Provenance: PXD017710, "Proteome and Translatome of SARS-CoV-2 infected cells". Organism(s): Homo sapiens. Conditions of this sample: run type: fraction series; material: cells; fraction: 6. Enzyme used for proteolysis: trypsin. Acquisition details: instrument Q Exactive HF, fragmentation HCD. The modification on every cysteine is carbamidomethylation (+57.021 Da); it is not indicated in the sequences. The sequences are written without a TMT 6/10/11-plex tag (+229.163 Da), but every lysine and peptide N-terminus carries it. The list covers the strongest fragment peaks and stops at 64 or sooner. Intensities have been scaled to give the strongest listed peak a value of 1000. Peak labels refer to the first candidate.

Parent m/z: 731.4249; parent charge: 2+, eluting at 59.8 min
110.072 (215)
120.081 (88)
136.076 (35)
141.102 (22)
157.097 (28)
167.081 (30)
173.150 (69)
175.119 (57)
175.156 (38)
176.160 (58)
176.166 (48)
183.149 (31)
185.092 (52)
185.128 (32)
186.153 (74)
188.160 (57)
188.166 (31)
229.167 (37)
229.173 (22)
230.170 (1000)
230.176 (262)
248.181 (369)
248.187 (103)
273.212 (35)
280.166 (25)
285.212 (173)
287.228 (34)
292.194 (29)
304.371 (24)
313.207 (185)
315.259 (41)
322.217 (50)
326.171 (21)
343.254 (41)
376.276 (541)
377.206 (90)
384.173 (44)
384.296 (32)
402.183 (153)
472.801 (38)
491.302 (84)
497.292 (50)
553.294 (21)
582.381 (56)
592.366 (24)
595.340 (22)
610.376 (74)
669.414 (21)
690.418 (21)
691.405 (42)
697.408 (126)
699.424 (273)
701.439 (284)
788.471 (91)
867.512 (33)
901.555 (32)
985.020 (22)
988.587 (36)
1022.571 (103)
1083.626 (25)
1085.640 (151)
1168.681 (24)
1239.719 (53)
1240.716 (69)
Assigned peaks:
m/z 376.276: y(1) +K
m/z 491.302: y(2) +D
m/z 701.439: y(4) +PI
m/z 788.471: y(5) +S
m/z 901.555: y(6) +L
m/z 988.587: y(7) +S
m/z 1085.640: y(8) +P
m/z 377.206: b(1) +M(ox)
m/z 497.292: b(3)-CH4SO
m/z 610.376: b(4)-CH4SO
m/z 697.408: b(5)-CH4SO
m/z 1022.571: b(8)-CH4SO
m/z 699.424: precursor-CH4SO^2
m/z 326.171: int PID
m/z 595.340: int PSLSPI
m/z 230.170: tag ion
Sequence: M(ox)PSLSPIDK
ID confidence: 0.99
Formula: C59[13C]8H114N12[15N]2O19S
Calculated mass: 1460.8314 Da
Precursor mass error: +2.6 ppm
Bond coverage: 7 of 8
Neutral mass: 1460.835 Da